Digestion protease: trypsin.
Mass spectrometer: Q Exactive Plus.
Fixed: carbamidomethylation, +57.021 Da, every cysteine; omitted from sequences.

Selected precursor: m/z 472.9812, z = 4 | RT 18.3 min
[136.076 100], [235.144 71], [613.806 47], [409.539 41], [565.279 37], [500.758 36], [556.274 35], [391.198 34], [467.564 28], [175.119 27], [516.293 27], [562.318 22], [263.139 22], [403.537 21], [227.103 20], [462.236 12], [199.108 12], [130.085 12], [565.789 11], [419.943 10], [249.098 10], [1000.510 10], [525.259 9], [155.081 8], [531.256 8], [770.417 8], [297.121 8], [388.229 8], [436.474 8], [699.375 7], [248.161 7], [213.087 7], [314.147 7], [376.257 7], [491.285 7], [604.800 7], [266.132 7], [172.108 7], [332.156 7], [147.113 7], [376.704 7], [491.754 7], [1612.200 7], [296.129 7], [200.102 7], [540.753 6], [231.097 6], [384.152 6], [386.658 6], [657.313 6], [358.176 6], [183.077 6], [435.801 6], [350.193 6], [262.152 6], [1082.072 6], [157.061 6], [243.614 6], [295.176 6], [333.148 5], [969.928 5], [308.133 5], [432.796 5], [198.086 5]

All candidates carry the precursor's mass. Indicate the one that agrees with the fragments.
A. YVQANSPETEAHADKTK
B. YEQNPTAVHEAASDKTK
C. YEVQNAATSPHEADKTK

A: YVQANSPETEAHADKTK. b and y ions matched to peaks: 16 for A, 4 for B and 5 for C.

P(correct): 99%
Assigned peaks:
ion	m/z
y_1-NH3	130.09
immonium Y	136.08
y_1	147.11
int. QA-CO	172.11
int. PE-CO	199.11
int. QA	200.10
int. ET-H2O	213.09
int. PE	227.10
int. ET	231.10
a_2	235.14
y_2	248.16
b_2	263.14
int. QAN	314.15
y_6 2+	350.19
y_3	376.26
y_7-H2O 2+	376.70
b_3	391.20
y_11 3+	409.54
b_4	462.24
y_4	491.29
y_9-H2O 2+	491.75
y_9 2+	500.76
y_10-H2O 2+	556.27
y_5	562.32
y_10 2+	565.28
y_11-H2O 2+	604.80
y_11 2+	613.81
y_6	699.38
y_7	770.42
y_9	1000.51